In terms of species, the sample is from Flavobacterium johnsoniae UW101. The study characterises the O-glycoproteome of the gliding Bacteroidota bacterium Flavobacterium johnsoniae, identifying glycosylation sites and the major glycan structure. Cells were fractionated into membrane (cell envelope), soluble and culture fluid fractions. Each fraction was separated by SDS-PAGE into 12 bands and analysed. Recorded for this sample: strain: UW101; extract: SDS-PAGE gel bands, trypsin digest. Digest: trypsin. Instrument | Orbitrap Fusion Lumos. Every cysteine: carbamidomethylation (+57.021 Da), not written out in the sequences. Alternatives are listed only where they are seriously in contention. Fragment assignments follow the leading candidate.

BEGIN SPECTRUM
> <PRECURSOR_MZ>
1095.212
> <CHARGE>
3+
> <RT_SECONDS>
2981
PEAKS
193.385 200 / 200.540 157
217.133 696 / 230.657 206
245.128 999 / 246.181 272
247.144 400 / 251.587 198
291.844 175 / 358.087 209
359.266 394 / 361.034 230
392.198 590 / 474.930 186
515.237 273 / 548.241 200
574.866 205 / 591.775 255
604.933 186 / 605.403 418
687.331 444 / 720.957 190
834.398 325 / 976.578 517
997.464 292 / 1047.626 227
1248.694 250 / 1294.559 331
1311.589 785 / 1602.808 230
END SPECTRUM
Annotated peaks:
m/z 246.181: y2+ +VK
m/z 359.266: y3+ +I
m/z 605.403: y5+ +FV
m/z 976.578: y9+
m/z 1047.626: y10+ +A
m/z 1248.694: y12+ +NS
m/z 687.331: b6+
m/z 834.398: b7+ +F
m/z 997.464: b8+ +Y
m/z 591.775: b10++ +NA
m/z 1311.589: b11+ +E
m/z 1294.559: b11-NH3+
m/z 217.133: int. PF-CO
m/z 245.128: int. PF
m/z 247.144: int. VF
m/z 392.198: int. PFF
Suggested sequence: NESEKVFYNAEPFFVFSNSAGNSLFVIVK - probable, 90%
Elemental formula: C154H223N35O45 | Intensity explained: 72% | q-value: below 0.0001 | From protein: Hypothetical lipoprotein (Fjoh_1393, A5FK44) | Neutral mass: 3282.614 Da | Order taken from the database: N1-V6, N9-A10, P12-S17, N18-S19, G21-L24, F25-V26, V28-K29